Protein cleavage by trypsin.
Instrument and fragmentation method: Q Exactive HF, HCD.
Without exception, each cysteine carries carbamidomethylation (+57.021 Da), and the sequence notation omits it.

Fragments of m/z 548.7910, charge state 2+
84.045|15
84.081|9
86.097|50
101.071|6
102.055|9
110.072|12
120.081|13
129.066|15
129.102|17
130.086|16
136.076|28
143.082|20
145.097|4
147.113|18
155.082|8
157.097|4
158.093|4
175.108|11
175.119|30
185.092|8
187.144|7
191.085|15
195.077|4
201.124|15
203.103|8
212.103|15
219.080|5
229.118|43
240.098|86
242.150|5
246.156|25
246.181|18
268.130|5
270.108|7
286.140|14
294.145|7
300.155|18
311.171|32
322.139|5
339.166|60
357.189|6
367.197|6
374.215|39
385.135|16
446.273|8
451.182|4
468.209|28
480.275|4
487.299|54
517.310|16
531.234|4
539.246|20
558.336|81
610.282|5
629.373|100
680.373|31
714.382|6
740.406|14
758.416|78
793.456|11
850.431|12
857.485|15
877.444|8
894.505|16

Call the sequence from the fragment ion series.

At charge 2+, a precursor m/z of 548.7910 gives a neutral mass of 1095.567 Da.

In the y series, reading runs from the C-terminus and begins at water plus a proton (19.018):
y1 175.119: +156.101 = R
y2 246.156: +71.037 = A
y3 374.215: +128.059 = Q
y4 487.299: +113.084 = L/I
y5 558.336: +71.037 = A
y6 629.373: +71.037 = A
y7 758.416: +129.043 = E
y8 857.485: +99.069 = V
Last y ion to whole peptide (MH+): 239.09 = a gap that this step does not resolve

b ions, from the N-terminus, starting at a proton (1.007):
b? 240.098: +239.091 = a gap that this step does not resolve
b? 339.166: +99.068 = V
b? 468.209: +129.043 = E
b? 539.246: +71.037 = A
b? 610.282: +71.036 = A

Result: [239.091]VEAALQAR, incomplete where a mass is shown. Any L could be I.

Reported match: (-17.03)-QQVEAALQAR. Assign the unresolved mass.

239.091: (-17.03)-QQ, 239.091 by calculation
The whole peptide comes to 1095.567 Da, against 1095.567 measured.

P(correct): 0.99
Explained peaks:
84.05 → a1
86.10 → L/I immonium
101.07 → Q immonium
102.06 → E immonium
143.08 → internal-AA
158.09 → y1-NH3
175.12 → y1
201.12 → internal-VE-CO
212.10 → a2
229.12 → internal-VE
240.10 → b2
242.15 → internal-LQ
246.16 → y2
300.16 → internal-VEA
311.17 → a3
322.14 → b3-NH3
339.17 → b3
357.19 → y3-NH3
374.22 → y3
451.18 → b4-NH3
468.21 → b4
487.30 → y4
539.25 → b5
558.34 → y5
610.28 → b6
629.37 → y6
740.41 → y7-H2O
758.42 → y7
857.49 → y8